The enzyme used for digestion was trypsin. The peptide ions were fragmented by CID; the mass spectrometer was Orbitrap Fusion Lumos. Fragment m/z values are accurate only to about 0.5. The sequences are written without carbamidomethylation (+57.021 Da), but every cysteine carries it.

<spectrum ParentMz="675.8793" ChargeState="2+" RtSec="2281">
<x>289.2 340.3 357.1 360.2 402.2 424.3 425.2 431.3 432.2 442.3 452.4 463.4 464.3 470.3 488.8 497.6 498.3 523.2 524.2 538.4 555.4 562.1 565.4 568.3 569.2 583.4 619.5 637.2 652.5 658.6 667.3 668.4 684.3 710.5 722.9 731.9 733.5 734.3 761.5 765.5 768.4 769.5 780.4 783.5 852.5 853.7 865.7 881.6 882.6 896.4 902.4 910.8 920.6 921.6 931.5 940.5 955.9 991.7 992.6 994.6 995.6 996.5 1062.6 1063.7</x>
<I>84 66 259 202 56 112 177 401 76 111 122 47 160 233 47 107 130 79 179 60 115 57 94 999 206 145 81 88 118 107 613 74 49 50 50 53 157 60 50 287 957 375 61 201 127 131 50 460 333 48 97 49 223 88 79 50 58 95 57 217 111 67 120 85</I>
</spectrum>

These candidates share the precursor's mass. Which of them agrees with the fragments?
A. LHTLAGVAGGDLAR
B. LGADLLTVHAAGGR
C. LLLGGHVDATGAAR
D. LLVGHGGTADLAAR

Answer: B
Totals of matched b and y ions: 2 for A, 19 for B, 2 for C and 2 for D.

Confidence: 99%
Annotated peaks: 289.2 is y3+ | 357.1 is b4+ | 360.2 is y4+ | 431.3 is y5+ | 432.2 is y5+ M+1 | 442.3 is a5+ | 470.3 is b5+ | 555.4 is a6+ or y11++ | 565.4 is b6-H2O+ | 568.3 is y6+ | 569.2 is y6+ M+1 | 583.4 is b6+ | 619.5 is y13++ | 684.3 is b7+ | 765.5 is b8-H2O+ | 768.4 is y8+ | 769.5 is y8+ M+1 | 783.5 is b8+ | 881.6 is y9+ | 882.6 is y9+ M+1 | 920.6 is b9+ | 921.6 is b9+ M+1 | 994.6 is y10+ | 995.6 is y10+ M+1 | 1062.6 is b11+ | 1063.7 is b11+ M+1